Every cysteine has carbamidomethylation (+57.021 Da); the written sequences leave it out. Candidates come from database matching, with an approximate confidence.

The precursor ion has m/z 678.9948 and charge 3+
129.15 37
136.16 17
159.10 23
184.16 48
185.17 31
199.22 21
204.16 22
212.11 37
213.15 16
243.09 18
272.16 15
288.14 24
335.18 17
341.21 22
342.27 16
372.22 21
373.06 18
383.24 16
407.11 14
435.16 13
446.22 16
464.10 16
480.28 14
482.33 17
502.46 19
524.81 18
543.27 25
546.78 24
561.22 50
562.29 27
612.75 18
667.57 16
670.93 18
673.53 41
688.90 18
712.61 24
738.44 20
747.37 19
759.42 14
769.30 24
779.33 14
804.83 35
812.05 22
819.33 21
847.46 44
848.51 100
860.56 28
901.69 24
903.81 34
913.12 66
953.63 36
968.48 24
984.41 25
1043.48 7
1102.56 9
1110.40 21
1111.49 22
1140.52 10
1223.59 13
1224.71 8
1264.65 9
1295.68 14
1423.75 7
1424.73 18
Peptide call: [Delta:H(2)C(2)]-NAESAIEALKEYEPEMGK - good, 85%
Modifications: an acetaldehyde adduct on the N-terminus
Matched intensity: 35%
Cleavages seen: 12 of 17
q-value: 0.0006
Precursor neutral mass: 2033.963 Da
Peaks accounted for: 204.16: y2, 335.18: y3, 464.10: y4, 561.22: y5, 1110.40: y9, 1223.59: y10, 612.75: y10(2+), 1423.75: y12, 712.61: y12(2+), 769.30: y13(2+), 804.83: y14(2+), 212.11: b2, 341.21: b3, 673.53: b12(2+), 129.15: y1-H2O, 446.22: y4-H2O, 543.27: y5-H2O, 546.78: y9-H2O(2+), 184.16: a2, 136.16: Imm-Y, 1224.71: y10 M+1

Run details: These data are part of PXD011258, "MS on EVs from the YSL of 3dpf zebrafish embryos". The sample comes from Danio rerio. Sample details: material: extracellular vesicles. enzyme=trypsin. Mass spectrometer LTQ Orbitrap, fragmentation HCD. MS2 resolution: low (0.5 m/z tolerance).